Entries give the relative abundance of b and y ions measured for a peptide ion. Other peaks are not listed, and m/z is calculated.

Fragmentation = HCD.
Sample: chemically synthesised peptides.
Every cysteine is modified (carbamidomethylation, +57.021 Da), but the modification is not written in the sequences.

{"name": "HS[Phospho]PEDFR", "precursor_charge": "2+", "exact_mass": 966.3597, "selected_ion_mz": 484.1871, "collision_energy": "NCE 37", "msms": {"175.119": [25, "y1"], "305.065": [21, "b2"], "322.187": [100, "y2"], "332.158": [2, "y5^2"], "437.214": [6, "y3"], "531.160": [2, "b4"], "646.187": [3, "b5"], "663.310": [41, "y5"]}}

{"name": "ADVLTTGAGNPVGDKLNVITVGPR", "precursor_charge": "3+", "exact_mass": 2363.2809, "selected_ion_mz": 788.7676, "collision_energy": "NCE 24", "msms": {"187.071": [3, "b2"], "286.140": [55, "b3"], "329.193": [5, "y3"], "371.235": [7, "y7^2"], "399.224": [17, "b4"], "428.262": [2, "y4"], "500.271": [13, "b5"], "529.309": [5, "y5"], "548.846": [2, "y10^2"], "601.319": [3, "b6"], "634.870": [6, "y12^2"], "642.393": [7, "y6"], "658.341": [2, "b7"], "729.378": [5, "b8"], "732.930": [23, "y14^2"], "741.462": [3, "y7"], "789.952": [7, "y15^2"], "818.462": [37, "y16^2"], "853.981": [21, "y17^2"], "855.505": [7, "y8"], "861.955": [2, "b18^2"], "882.492": [77, "y18^2"], "900.442": [2, "b10"], "933.016": [78, "y19^2"], "968.589": [3, "y9"], "983.539": [100, "y20^2"], "1040.081": [23, "y21^2"], "1089.616": [2, "y22^2"], "1096.684": [1, "y10"], "1268.732": [2, "y12"], "1464.853": [1, "y14"]}}

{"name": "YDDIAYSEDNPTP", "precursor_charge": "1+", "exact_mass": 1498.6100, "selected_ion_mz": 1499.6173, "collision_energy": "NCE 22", "msms": {"314.171": [15, "y3"], "428.214": [13, "y4"], "578.246": [13, "b5"], "672.284": [9, "y6"], "741.309": [26, "b6"], "759.316": [41, "y7"], "828.341": [7, "b7"], "922.379": [24, "y8"], "957.384": [16, "b8"], "993.416": [13, "y9"], "1072.411": [32, "b9"], "1186.453": [100, "b10"], "1283.506": [10, "b11"], "1384.554": [70, "b12"]}}

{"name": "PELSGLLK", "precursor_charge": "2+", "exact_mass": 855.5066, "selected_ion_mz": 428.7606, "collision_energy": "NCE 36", "msms": {"147.113": [79, "y1"], "227.103": [100, "b2"], "260.197": [70, "y2"], "340.187": [30, "b3"], "373.281": [11, "y3"], "427.219": [2, "b4"], "430.302": [23, "y4"], "484.240": [22, "b5"], "517.334": [42, "y5"], "597.324": [7, "b6"], "630.419": [44, "y6"], "759.461": [41, "y7"]}}

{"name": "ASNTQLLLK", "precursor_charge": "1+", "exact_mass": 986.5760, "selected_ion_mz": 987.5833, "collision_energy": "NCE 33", "msms": {"147.113": [13, "y1"], "260.197": [22, "y2"], "273.119": [20, "b3"], "373.281": [43, "y3"], "374.167": [52, "b4"], "486.365": [50, "y4"], "502.226": [76, "b5"], "614.424": [20, "y5"], "615.310": [100, "b6"], "728.394": [49, "b7"], "829.514": [12, "y7"], "841.478": [14, "b8"]}}

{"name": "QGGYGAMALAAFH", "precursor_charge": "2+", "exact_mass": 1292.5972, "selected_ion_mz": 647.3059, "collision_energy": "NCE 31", "msms": {"156.077": [100, "y1"], "186.087": [18, "b2"], "243.109": [13, "b3"], "303.145": [41, "y2"], "374.182": [24, "y3"], "406.172": [7, "b4"], "445.219": [29, "y4"], "558.303": [24, "y5"], "629.341": [35, "y6"], "760.381": [37, "y7"], "831.418": [19, "y8"], "888.440": [34, "y9"], "1051.503": [4, "y10"], "1108.524": [9, "y11"], "1165.546": [9, "y12"]}}

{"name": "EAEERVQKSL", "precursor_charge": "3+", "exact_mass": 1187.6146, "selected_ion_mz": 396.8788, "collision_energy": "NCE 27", "msms": {"132.102": [11, "y1"], "201.087": [5, "b2"], "219.134": [28, "y2"], "347.229": [13, "y3"], "365.732": [36, "y6^2"], "430.253": [90, "y7^2"], "475.287": [8, "y4"], "494.775": [100, "y8^2"], "529.267": [5, "b9^2"], "530.293": [26, "y9^2"], "574.356": [3, "y5"]}}

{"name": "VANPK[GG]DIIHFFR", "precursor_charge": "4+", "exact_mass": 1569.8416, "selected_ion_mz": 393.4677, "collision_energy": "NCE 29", "msms": {"171.113": [28, "b2"], "175.119": [15, "y1"], "285.156": [12, "b3"], "303.661": [54, "y4^2"], "322.187": [19, "y2"], "360.203": [16, "y5^2"], "416.745": [11, "y6^2"], "429.572": [78, "y9^3"], "467.586": [2, "y10^3"], "469.256": [81, "y3"], "474.259": [35, "y7^2"], "483.274": [2, "b8^2"], "595.327": [13, "y8^2"], "606.315": [80, "y4"], "643.854": [100, "y9^2"], "719.399": [28, "y5"], "832.483": [12, "y6"], "947.510": [31, "y7"], "965.541": [2, "b8"], "1189.648": [3, "y8"]}}

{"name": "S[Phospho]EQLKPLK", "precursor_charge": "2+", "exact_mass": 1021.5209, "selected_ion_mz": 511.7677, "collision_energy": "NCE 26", "msms": {"147.113": [66, "y1"], "260.197": [10, "y2"], "297.048": [8, "b2"], "357.250": [100, "y3"], "363.747": [19, "y6^2"], "425.107": [33, "b3"], "428.269": [23, "y7^2"], "485.345": [48, "y4"], "538.191": [9, "b4"], "598.429": [77, "y5"], "726.487": [37, "y6"], "876.423": [13, "b7"]}}

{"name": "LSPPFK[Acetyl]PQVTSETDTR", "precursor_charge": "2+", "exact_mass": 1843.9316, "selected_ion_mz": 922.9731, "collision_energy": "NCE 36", "msms": {"175.119": [6, "y1"], "276.167": [56, "y2"], "492.241": [4, "y4"], "567.275": [3, "y10^2"], "652.328": [4, "y11^2"], "708.316": [4, "y6"], "712.403": [3, "b6"], "774.389": [5, "y13^2"], "809.364": [9, "y7"], "822.915": [43, "y14^2"], "908.432": [6, "y8"], "1036.491": [4, "y9"], "1133.543": [100, "y10"], "1303.649": [8, "y11"], "1450.717": [7, "y12"], "1547.770": [10, "y13"]}}

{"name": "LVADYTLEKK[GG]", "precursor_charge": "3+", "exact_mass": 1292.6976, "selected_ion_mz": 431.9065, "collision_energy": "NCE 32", "msms": {"213.160": [76, "b2"], "261.156": [55, "y1"], "284.197": [6, "b3"], "316.192": [2, "y4^2"], "366.716": [2, "y5^2"], "389.251": [100, "y2"], "399.224": [12, "b4"], "448.248": [4, "y6^2"], "518.293": [62, "y3"], "562.287": [3, "b5"], "631.377": [71, "y4"], "663.335": [1, "b6"], "732.425": [68, "y5"], "895.488": [18, "y6"], "1010.515": [11, "y7"], "1081.552": [4, "y8"]}}

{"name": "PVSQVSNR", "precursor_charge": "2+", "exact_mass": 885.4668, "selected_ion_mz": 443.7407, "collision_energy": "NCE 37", "msms": {"175.119": [34, "y1"], "197.128": [16, "b2"], "284.160": [3, "b3"], "289.162": [2, "y2"], "376.194": [11, "y3"], "475.262": [11, "y4"], "603.321": [7, "y5"], "690.353": [100, "y6"], "789.421": [32, "y7"]}}

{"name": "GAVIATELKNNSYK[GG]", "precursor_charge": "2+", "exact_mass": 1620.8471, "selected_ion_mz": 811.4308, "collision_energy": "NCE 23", "msms": {"228.134": [50, "b3"], "261.156": [100, "y1"], "341.218": [28, "b4"], "412.255": [34, "b5"], "424.219": [35, "y2"], "511.251": [20, "y3"], "513.303": [14, "b6"], "599.825": [5, "b12^2"], "625.294": [10, "y4"], "641.325": [16, "y10^2"], "642.346": [16, "b7"], "697.867": [44, "y11^2"], "739.337": [17, "y5"], "747.402": [14, "y12^2"], "755.430": [26, "b8"], "867.432": [46, "y6"], "980.516": [42, "y7"], "997.568": [6, "b10"], "1109.559": [37, "y8"], "1111.611": [19, "b11"], "1198.643": [28, "b12"], "1210.606": [70, "y9"], "1281.643": [75, "y10"], "1361.706": [43, "b13"], "1394.727": [9, "y11"]}}